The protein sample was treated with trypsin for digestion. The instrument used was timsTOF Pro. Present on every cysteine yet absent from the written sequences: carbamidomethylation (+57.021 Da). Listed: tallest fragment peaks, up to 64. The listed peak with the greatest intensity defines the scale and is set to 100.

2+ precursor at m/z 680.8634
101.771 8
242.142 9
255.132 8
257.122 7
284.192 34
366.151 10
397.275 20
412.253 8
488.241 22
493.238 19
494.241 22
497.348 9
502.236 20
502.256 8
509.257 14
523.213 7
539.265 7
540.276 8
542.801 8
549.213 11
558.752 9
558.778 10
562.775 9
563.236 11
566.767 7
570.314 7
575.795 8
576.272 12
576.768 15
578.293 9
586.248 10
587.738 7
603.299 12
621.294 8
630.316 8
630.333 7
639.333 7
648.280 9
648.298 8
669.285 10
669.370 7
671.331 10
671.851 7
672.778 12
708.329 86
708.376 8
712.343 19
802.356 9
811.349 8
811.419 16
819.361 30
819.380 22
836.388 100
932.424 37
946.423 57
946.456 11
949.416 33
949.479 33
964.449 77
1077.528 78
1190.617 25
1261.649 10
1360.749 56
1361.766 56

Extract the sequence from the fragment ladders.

Neutral mass 1359.712 Da (precursor m/z 680.8634, 2+).

Stepping through the y ions from the C-terminus, beginning from water plus a proton (19.018):
y ion 493.238: +474.220 = an unresolved gap
y ion 621.294: +128.056 = Q
y ion 708.329: +87.035 = S
y ion 836.388: +128.059 = Q
y ion 964.449: +128.061 = Q
y ion 1077.528: +113.079 = L/I
y ion 1190.617: +113.089 = L/I
y ion 1261.649: +71.032 = A
What remains between the final y ion and the whole peptide (MH+)? 99.07 = V

With a proton (1.007) as the starting point, the b ladder from the N-terminus reads:
b ion 284.192: +283.185 = an unresolved gap
b ion 397.275: +113.083 = L/I

These steps get as far as VALLQQSQ[474.220 Da], leaving the gaps open. L is written for L/I.

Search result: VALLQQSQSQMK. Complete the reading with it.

SQMK accounts for the 474.220 gap (calc. 474.226).
Peptide mass: 1359.718 Da (calculated).

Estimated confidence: firm
Ions assigned: y4 (493.238); y5 (621.294); y6 (708.329); y7 (836.388); y8 (964.449); y9 (1077.528); y9 2+ (539.265); y10 (1190.617); y11 (1261.649); b3 (284.192); b4 (397.275); y5-H2O (603.299); y7-NH3 (819.361); y8-H2O (946.423); p-H2O 2+ (671.851); QQ internal (257.122)